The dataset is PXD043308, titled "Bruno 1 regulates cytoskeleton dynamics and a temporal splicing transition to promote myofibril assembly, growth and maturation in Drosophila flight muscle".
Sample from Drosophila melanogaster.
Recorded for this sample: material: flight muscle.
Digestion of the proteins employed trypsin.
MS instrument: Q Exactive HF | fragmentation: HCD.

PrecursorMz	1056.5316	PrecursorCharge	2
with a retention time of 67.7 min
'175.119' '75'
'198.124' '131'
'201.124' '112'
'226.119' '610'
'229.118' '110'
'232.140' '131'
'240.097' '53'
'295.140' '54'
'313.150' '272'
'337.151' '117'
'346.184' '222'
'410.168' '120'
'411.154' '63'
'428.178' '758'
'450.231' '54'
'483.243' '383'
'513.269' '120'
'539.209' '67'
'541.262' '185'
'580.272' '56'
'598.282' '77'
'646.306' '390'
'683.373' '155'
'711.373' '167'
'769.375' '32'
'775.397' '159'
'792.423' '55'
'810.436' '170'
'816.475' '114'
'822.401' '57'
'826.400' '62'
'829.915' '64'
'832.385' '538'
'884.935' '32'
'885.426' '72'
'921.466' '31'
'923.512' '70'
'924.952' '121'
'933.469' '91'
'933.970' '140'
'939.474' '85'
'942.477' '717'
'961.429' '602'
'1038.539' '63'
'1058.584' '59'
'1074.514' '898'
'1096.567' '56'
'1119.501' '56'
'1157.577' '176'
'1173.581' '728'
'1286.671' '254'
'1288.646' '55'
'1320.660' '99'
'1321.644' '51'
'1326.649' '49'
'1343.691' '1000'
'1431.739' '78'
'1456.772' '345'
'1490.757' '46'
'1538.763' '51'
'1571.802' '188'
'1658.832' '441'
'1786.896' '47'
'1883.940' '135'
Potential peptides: {"VEPQSDLGLVIEWYHNGR": 0.99}
Chemical formula: C95H142N26O29 | Error: +2.4 ppm | Intensity explained: 82% | Bond coverage: 16 of 17 | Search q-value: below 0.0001 | Organism: Drosophila melanogaster | Order taken from the database: V1-E2
Annotated peaks: 175.119: y_1, 198.124: int. PQ-CO, 201.124: a_2, 226.119: int. PQ, 229.118: b_2, 232.140: y_2, 295.140: int. PQS-H2O, 313.150: int. PQS, 346.184: y_3, 428.178: int. PQSD, 483.243: y_4, 513.269: a_5, 541.262: b_5, 598.282: int. PQSDLG, 646.306: y_5, 769.375: b_7, 826.400: b_8, 829.915: y_14²⁺, 832.385: y_6, 884.935: y_15-H2O²⁺, 885.426: y_15-NH3²⁺, 921.466: b_9-H2O, 933.469: y_16-H2O²⁺, 933.970: y_16-NH3²⁺, 939.474: b_9, 942.477: y_16²⁺, 961.429: y_7, 1038.539: b_10, 1074.514: y_8, 1173.581: y_9, 1286.671: y_10, 1326.649: y_11-NH3, 1343.691: y_11, 1456.772: y_12, 1571.802: y_13, 1658.832: y_14, 1786.896: y_15, 1883.940: y_16